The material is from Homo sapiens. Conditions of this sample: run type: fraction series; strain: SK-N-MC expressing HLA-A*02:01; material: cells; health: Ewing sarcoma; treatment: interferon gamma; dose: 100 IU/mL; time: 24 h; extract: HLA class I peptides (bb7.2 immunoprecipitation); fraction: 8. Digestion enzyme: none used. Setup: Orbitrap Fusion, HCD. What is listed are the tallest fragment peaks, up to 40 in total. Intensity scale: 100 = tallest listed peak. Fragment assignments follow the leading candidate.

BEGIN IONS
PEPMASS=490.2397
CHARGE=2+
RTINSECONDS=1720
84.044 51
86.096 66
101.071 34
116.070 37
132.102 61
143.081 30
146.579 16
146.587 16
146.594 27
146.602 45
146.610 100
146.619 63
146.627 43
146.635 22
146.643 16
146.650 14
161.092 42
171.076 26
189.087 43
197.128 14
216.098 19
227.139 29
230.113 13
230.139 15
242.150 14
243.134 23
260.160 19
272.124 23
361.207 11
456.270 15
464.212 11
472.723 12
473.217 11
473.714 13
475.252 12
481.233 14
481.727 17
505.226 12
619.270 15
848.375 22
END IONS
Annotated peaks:
132.10,y1
260.16,y2
361.21,y3
475.25,y4
189.09,b2
505.23,b5
619.27,b6
848.38,b8
242.15,y2-18
243.13,y2-17
171.08,b2-18
272.12,b3-18
161.09,a2
481.23,precursor-18^2
481.73,precursor-17^2
84.04,imm. Q-17
86.10,imm. L/I
101.07,imm. Q
Possible identities:
* STTSQNTQL (prob. 99%)
Mods: none; Elemental formula: C38H66N12O18; Calculated mass: 978.4618 Da; Precursor error: +3.1 ppm; Explained intensity: 47%; Cleavages seen: 5 of 8; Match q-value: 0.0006; Protein: Cytoskeleton-associated protein 2 (CKAP2, Q8WWK9); Location: 244-252; Taxon: Homo sapiens; Measured neutral mass: 978.465 Da; Stretches of unproven order: S1-T2, T3-Q5